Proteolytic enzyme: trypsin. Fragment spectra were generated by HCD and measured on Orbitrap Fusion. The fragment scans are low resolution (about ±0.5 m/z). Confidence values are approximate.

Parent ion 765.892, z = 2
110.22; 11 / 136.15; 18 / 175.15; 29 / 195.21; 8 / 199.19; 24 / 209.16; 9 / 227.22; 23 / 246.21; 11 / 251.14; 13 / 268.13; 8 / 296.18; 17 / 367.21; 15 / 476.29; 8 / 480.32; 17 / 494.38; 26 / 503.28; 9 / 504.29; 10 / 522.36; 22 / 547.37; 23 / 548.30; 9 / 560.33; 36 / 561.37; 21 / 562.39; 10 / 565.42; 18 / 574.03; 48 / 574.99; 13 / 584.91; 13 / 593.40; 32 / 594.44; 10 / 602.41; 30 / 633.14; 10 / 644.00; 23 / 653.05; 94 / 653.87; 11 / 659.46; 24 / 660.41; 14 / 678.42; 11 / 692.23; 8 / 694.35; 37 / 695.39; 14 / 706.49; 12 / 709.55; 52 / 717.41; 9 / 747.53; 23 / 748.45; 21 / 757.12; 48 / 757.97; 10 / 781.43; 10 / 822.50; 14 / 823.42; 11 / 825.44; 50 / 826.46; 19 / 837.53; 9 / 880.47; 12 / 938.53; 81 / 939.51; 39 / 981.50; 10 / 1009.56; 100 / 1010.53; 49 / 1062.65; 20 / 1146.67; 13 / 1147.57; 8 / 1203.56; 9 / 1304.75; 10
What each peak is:
y1 +R 175.15
y4 +EQD 547.37
y5 +F 694.35
y6 +M 825.44
y7 +L 938.53
y8 +A 1009.56
y9 +H 1146.67
y9(2+) 574.03
y10 +G 1203.56
y10(2+) 602.41
y11 +T 1304.75
y11(2+) 653.05
y12(2+) +L 709.55
b2 +IL 227.22
b5 +TGH 522.36
b6 +A 593.40
b7 +L 706.49
b8 +M 837.53
b2-18 209.16
b4-18 367.21
b5-18 504.29
a2 199.19
a5 494.38
p-18(2+) 757.12
H immonium 110.22
y4+i 548.30
b6+i 594.44
y5+i 695.39
y6+i 826.46
y7+i 939.51
y8+i 1010.53
y9+i 1147.57
Assignment: ILTGHALMFEQDR (confident, 99%)
PTMs: none | Formula: C67H107N19O20S | Intensity explained: 68% | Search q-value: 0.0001 | Residues the ladder does not order: E10-D12